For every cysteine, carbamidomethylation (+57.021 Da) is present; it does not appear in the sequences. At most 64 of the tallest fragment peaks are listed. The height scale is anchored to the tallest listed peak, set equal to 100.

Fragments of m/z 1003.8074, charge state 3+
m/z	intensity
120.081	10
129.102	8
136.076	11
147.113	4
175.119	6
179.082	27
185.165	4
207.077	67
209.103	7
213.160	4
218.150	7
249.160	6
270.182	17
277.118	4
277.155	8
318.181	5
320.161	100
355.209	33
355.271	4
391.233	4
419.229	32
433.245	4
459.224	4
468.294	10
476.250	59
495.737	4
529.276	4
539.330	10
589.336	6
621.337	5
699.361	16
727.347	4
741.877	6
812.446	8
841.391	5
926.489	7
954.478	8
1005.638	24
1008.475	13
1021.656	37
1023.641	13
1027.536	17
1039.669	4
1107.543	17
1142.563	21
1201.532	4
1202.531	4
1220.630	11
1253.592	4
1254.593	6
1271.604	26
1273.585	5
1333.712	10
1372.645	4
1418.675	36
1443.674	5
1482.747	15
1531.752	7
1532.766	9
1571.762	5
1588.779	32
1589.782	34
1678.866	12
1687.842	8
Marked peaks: 147.11 y1 | 218.15 y2 | 355.21 y3 | 468.29 y4 | 539.33 y5 | 699.36 y6 | 812.45 y7 | 926.49 y8 | 1027.54 y9 | 1142.56 y10 | 1271.60 y11 | 1418.68 y12 | 1531.75 y13 | 1588.78 y14 | 1687.84 y15 | 129.10 y1-H2O | 1253.59 y11-H2O | 1571.76 y14-NH3 | 270.18 int LVG | 318.18 int GLF | 433.25 int YLVG | 120.08 immonium F | 136.08 immonium Y | 1254.59 y11-H2O M+1 | 1532.77 y13 M+1 | 1589.78 y14 M+1
ID: [Acetyl]-MALQEACEAYLVGLFEDTNLCAIHAK (99%)
Modified residues: acetylation on the N-terminus; Calculated mass: 3008.4082 Da; Precursor mass error: -2.6 ppm; Explained intensity: 39%; Protein: Histone H3.1 (H3C1, P68431); Taxon: Homo sapiens; Order taken from the database: M1-L11

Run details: Derived from Homo sapiens. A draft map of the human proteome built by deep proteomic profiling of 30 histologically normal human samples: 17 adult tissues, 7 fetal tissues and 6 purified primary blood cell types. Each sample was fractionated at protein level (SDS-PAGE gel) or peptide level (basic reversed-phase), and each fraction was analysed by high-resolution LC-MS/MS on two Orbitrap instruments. Conditions of this sample: clinical group: histologically normal; time: adult; material: natural killer cells; extract: basic reversed-phase peptide fractionation; method: basic reversed-phase fractionation, LTQ Orbitrap Elite; fraction: 14. Method used for fragmentation: HCD.